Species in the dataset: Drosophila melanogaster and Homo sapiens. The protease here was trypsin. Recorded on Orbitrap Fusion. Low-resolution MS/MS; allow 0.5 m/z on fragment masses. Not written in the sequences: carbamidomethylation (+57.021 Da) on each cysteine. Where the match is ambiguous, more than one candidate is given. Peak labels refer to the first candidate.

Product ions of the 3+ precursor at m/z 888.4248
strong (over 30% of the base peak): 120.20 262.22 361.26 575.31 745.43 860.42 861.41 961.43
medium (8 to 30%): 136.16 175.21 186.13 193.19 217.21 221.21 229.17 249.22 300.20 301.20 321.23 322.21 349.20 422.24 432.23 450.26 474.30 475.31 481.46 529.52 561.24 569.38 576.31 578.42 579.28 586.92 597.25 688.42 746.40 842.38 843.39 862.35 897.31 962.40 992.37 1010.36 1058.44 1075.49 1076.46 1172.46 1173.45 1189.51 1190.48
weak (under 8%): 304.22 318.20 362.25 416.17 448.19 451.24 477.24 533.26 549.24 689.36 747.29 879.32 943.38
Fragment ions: F immonium 120.20, Y immonium 136.16, y(1) 175.21, b(3) 186.13, y(2) 262.22, b(4) 349.20, y(3) 361.26, y(3)+i 362.25, b(5)-H2O 432.23, b(5) 450.26, y(4) 474.30, y(4)+i 475.31, y(9)^2 481.46, b(11)^2 549.24, y(5) 575.31, y(5)+i 576.31, b(6)-H2O 579.28, b(6) 597.25, y(6) 688.42, y(6)+i 689.36, y(7) 745.43, y(7)+i 746.40, y(8)-H2O 842.38, y(8) 860.42, y(8)+i 861.41, b(9)-H2O 879.32, b(9) 897.31, y(9)-H2O 943.38, y(9) 961.43, y(9)+i 962.40, b(10)-H2O 992.37, b(10) 1010.36, y(10)-NH3 1058.44, y(10) 1075.49, y(10)+i 1076.46, y(11) 1189.51, y(11)+i 1190.48
Candidate: GAGYTFGQDISETFNNTN(deam)GLTLVSR, firm, 98%
Mods: deamidation on N18
Chemical formula: C115H175N31O42
Calculated mass: 2662.2511 Da
Matched intensity: 75%
Cleavages seen: 18 of 24
Species: Drosophila melanogaster
Neutral mass: 2662.253 Da
Residues the ladder does not order: G1-G3, G7-D9, E12-F14